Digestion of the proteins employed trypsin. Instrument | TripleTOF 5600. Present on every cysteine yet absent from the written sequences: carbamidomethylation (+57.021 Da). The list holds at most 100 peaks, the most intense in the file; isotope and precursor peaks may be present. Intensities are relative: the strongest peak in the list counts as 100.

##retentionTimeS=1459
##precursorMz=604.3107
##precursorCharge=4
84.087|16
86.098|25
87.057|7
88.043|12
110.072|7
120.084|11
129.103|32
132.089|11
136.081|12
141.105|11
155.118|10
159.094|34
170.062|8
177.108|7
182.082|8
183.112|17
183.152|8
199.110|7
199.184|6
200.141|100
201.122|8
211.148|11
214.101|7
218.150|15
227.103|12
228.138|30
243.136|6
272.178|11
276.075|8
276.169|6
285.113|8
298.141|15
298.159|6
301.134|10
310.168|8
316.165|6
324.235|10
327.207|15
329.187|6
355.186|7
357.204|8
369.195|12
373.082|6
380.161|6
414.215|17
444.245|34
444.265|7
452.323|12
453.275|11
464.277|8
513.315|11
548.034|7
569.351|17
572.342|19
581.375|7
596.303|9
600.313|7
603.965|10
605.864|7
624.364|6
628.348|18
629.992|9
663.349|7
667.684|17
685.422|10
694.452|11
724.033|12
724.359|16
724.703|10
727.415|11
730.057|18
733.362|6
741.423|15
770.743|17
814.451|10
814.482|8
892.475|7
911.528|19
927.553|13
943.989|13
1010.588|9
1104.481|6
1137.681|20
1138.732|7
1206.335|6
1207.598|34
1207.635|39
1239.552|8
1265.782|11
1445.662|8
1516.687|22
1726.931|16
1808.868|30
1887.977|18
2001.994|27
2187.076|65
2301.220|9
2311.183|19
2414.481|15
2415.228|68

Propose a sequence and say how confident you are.
NLWNCDCSVKPLIELKPEAK, confident

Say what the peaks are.
218.150 -> y2 +AK, 444.245 -> y4 +PE, 572.342 -> y5 +K, 685.422 -> y6 +L, 814.482 -> y7 +E, 927.553 -> y8 +I, 464.277 -> y8 2+, 1137.681 -> y10 +PL, 569.351 -> y10 2+, 1265.782 -> y11 +K, 1726.931 -> y15, 943.989 -> y16 2+ +C, 667.684 -> y17 3+ +N, 2187.076 -> y18 +W, 228.138 -> b2 +NL, 414.215 -> b3 +W, 129.103 -> y1-H2O, 201.122 -> y2-NH3, 329.187 -> y3-H2O, 200.141 -> a2, 298.141 -> int. PEA, 452.323 -> int. KPLI, 694.452 -> int. PLIELK, 86.098 -> imm L/I, 159.094 -> imm W

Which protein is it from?
SLIT and NTRK-like protein 2 (MS3_00003653, A0A095AKP3), residues 220 to 239.

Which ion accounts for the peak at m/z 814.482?
The peak at m/z 814.482 is assigned to y7, which represents the last 7 residues (ELKPEAK), charge 1+.

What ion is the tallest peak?
The peak at m/z 200.141 comes from a2, that is, the first 2 residues (NL), charge 1+, minus CO.

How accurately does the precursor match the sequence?
The m/z calculates to 604.3106, so the error is +0.1 ppm.